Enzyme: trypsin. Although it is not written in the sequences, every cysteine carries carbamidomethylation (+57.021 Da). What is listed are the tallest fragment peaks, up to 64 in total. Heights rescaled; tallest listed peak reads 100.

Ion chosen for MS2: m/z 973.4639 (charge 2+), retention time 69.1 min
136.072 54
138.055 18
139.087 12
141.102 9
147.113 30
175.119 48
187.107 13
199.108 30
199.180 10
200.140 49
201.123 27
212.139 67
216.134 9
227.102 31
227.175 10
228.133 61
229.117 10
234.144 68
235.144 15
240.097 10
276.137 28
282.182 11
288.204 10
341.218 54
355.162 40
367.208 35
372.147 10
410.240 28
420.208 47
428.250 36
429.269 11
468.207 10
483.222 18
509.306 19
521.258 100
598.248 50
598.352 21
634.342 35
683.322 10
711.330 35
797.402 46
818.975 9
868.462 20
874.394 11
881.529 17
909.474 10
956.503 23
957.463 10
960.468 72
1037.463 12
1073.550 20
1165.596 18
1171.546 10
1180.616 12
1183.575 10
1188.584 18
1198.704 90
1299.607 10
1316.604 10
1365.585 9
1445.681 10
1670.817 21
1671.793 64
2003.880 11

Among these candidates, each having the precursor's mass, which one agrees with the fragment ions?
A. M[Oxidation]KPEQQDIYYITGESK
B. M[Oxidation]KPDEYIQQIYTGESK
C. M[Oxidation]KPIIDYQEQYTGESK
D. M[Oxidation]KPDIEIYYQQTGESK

A: M[Oxidation]KPEQQDIYYITGESK. b and y ions that find a matching peak: 10 for A, 7 for B, 6 for C and 6 for D.

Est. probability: 99%
Peak labels: y1 147.11 | y2 234.14 | y4 420.21 | y5 521.26 | y6 634.34 | y7 797.40 | y8 960.47 | y9 1073.55 | y10 1188.58 | b2 276.14 | y2-H2O 216.13 | y10-NH3 1171.55 | y11-NH3 1299.61 | b2-CH4SO 212.14 | int PEQ 355.16 | int PEQQ 483.22 | int PEQQD 598.25 | int PEQQDI 711.33